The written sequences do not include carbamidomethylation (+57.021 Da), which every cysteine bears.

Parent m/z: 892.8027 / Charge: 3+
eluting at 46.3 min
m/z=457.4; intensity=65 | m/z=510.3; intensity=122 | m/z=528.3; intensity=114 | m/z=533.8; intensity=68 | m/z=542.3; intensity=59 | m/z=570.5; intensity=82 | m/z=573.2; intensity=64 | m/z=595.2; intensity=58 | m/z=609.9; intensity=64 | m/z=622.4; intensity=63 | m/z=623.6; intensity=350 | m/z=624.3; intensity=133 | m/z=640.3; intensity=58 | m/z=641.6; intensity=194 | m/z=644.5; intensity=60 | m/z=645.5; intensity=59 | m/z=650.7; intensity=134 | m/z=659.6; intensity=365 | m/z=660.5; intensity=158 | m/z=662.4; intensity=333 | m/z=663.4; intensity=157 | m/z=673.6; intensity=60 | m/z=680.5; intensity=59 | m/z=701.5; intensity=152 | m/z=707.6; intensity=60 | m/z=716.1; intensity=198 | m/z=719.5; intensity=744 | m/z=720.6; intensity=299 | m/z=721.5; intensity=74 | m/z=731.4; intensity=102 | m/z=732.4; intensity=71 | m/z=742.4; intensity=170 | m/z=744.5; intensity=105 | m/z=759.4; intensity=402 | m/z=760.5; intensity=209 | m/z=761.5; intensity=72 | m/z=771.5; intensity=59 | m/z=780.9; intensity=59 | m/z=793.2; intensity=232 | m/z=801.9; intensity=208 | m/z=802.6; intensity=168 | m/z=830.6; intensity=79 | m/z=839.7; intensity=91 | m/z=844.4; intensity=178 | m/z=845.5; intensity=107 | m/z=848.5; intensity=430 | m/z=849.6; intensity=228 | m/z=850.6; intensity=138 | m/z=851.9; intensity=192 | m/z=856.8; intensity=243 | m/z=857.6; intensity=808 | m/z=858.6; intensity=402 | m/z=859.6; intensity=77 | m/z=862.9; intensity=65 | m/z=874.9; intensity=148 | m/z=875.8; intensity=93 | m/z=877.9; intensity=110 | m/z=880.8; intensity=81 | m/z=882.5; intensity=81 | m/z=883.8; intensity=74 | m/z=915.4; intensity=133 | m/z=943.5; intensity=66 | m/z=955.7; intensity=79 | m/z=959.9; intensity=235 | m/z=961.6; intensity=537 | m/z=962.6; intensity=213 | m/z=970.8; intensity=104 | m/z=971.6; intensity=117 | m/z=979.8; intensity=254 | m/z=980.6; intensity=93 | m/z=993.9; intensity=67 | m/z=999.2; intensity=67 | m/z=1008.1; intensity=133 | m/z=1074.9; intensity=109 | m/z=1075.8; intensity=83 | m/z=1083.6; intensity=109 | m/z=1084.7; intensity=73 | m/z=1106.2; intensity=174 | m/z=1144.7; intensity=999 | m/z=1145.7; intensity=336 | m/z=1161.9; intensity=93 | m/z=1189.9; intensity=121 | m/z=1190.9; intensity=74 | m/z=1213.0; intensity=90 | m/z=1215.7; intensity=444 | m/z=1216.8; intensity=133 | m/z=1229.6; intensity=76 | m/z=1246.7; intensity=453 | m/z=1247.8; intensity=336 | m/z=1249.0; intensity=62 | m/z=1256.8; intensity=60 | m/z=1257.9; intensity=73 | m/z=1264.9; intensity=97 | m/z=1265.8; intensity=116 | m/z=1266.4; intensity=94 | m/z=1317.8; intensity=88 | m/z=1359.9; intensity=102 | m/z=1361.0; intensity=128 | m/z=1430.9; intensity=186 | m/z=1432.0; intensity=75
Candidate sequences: {"QCRTNVPNIYAIGDIIEGPPLAHK": 0.99}
Calculated mass: 2675.3854 Da
Precursor error: +0.3 ppm
Backbone bonds with an ion: 11 of 23
Organism: Bacillus subtilis
Observed mass: 2675.386 Da
Fragment annotation: 662.4 -> y6, 719.5 -> y7, 848.5 -> y8, 961.6 -> y9, 1246.7 -> y12, 1359.9 -> y13, 680.5 -> y13++, 959.9 -> y18++, 759.4 -> b6, 1083.6 -> b9, 1317.8 -> b11, 659.6 -> b11++, 744.5 -> b13++, 801.9 -> b14++, 979.8 -> b17++, 1008.1 -> b18++, 1161.9 -> b21++, 644.5 -> y6-H2O, 830.6 -> y8-H2O, 528.3 -> b4-H2O, 1256.8 -> b23-H2O++, 731.4 -> a6, 623.6 -> y12++ or b10++, 716.1 -> y14++ or b12++, 1265.8 -> b23++ or y23-H2O++, 1430.9 -> y14 or b12, 663.4 -> y6 isotope, 720.6 -> y7 isotope, 760.5 -> b6 isotope, 849.6 -> y8 isotope, 962.6 -> y9 isotope, 1084.7 -> b9 isotope, 1247.8 -> y12 isotope

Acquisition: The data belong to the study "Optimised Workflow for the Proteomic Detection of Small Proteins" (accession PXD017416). The sample is from Bacillus subtilis subsp. subtilis str. 168. Conditions of this sample: strain: 168 trp+; material: cells (intracellular proteins); extract: Lys-C digest; method: LTQ Orbitrap Elite, CID. Peptides were fragmented with CID. Fragments were measured at unit resolution, so match them within 0.5 m/z.